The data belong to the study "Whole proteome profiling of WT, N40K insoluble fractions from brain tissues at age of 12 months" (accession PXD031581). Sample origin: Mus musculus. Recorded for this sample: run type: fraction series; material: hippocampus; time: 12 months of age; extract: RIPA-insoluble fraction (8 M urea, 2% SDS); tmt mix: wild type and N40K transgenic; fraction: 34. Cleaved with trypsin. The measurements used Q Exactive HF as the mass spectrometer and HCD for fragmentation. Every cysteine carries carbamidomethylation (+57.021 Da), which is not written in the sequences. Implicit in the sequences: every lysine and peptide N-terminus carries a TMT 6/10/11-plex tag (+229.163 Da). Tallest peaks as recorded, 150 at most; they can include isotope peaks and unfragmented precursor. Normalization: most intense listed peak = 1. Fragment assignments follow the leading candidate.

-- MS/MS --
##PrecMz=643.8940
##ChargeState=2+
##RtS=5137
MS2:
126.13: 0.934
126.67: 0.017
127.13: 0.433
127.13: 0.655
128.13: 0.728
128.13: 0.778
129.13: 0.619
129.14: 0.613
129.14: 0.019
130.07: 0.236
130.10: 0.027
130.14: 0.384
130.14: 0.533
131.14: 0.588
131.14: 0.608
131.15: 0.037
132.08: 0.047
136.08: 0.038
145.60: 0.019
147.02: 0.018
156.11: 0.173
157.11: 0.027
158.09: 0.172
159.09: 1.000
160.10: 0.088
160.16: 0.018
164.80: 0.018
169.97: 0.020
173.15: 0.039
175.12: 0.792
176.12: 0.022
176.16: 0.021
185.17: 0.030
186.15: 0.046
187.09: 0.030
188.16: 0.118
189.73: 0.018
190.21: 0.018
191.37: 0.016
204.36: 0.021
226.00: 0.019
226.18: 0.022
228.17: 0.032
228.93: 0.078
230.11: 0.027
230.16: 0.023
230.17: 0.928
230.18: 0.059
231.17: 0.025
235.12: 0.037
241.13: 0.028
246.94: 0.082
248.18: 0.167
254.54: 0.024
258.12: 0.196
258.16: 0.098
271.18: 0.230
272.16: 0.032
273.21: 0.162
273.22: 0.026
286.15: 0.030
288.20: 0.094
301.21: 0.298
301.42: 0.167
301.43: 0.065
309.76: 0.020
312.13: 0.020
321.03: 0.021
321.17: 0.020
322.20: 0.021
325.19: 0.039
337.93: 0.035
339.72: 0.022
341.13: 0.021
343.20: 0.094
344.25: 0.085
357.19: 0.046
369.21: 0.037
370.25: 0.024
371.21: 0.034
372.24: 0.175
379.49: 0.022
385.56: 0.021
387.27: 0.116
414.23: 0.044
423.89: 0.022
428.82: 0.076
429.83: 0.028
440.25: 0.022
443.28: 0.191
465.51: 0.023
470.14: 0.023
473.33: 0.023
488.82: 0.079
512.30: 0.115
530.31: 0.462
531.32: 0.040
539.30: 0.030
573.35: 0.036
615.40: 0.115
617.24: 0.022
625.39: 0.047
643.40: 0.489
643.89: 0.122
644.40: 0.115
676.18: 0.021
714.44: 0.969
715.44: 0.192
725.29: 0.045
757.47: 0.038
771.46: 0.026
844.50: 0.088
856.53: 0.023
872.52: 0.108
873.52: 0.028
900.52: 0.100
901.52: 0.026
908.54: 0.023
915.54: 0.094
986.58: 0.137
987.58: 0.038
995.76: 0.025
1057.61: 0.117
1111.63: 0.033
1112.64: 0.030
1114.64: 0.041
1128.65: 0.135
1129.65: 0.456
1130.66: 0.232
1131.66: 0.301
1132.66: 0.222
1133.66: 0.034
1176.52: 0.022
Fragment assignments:
y1	175.12
y2	288.20
y3	387.27
y4	573.35
y6	757.47
y7	844.50
y8	915.54
y9	986.58
b1	301.21
b2	372.24
b3	443.28
b4	530.31
b6	714.44
b7	900.52
y1-H2O	157.11
y1-NH3	158.09
y2-NH3	271.18
y3-NH3	370.25
b4-H2O	512.30
b5-H2O	625.39
a1	273.21
a2	344.25
a7	872.52
prec++	643.89
int AAS	230.11
int AW	258.12
int WV-CO	258.16
int ASL	272.16
int WV	286.15
int AASL	343.20
int AWV	357.19
int LAW	371.21
immonium W	159.09
tag ion	230.17
reporter	126.13
reporter	127.13
reporter	127.13
reporter	128.13
reporter	128.13
reporter	129.13
reporter	129.14
reporter	129.14
reporter	130.14
reporter	130.14
reporter	131.14
reporter	131.14
reporter	131.15
immonium W 13C	160.10
y1 13C	176.12
tag ion 13C	231.17
b4 13C	531.32
prec++ 13C	644.40
b6 13C	715.44
a7 13C	873.52
b7 13C	901.52
y9 13C	987.58
Candidate peptides:
1. AAASLAWVLR [firm, 99%]
Modified residues: only the fixed ones
Chemical formula: C57[13C]4H100N15[15N]O14
Calculated mass: 1285.7709 Da
Share of listed intensity explained: 75%
Cleavages seen: 8 of 9
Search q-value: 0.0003
Source protein: Calmodulin-regulated spectrin-associated protein 3 (Camsap3, Q80VC9)
Position in protein: 34-43